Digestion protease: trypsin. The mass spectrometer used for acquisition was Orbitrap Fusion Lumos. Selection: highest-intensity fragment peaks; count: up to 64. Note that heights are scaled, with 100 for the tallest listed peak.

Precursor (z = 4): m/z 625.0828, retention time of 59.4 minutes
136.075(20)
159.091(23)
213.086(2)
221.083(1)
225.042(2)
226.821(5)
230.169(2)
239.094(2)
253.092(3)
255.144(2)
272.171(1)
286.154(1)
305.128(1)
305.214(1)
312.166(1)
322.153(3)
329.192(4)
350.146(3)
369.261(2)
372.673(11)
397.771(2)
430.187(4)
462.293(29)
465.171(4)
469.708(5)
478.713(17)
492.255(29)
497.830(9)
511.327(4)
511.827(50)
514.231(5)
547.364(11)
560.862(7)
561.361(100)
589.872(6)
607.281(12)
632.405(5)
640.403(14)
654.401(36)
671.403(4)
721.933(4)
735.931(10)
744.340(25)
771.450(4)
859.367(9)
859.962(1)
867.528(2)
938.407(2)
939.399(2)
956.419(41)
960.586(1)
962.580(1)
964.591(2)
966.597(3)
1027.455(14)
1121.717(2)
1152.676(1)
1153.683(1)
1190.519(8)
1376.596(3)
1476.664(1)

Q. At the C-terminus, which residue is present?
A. Arginine [R].

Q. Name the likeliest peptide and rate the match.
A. [TMTpro]-K[TMTpro]GEVVWYAPDHDYGPR
Probability: 99%

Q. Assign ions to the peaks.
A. 272.17 y_2+; 329.19 y_3+; 492.26 y_4+; 607.28 y_5+; 744.34 y_6+; 372.67 y_6++; 859.37 y_7+; 430.19 y_7++; 956.42 y_8+; 478.71 y_8++; 1027.46 y_9+; 514.23 y_9++; 1190.52 y_10+; 1376.60 y_11+; 369.26 b_1++; 397.77 b_2++; 462.29 b_3++; 511.83 b_4++; 1121.72 b_5+; 561.36 b_5++; 654.40 b_6++; 735.93 b_7++; 771.45 b_8++; 255.14 y_2-NH3+; 312.17 y_3-NH3+; 938.41 y_8-H2O+; 939.40 y_8-NH3+; 469.71 y_8-H2O++; 213.09 PD internal; 253.09 DH internal; 286.15 VW internal; 322.15 WY-CO internal; 350.15 WY internal; 465.17 PDHD internal; 136.08 immonium Y; 159.09 immonium W; 305.21 intact tag

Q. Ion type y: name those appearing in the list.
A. y2, y3, y4, y5, y6, y7, y8, y9, y10 and y11.

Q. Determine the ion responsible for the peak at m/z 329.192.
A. The signal at m/z 329.192 corresponds to y_3+, namely the last 3 residues (GPR), charge 1+.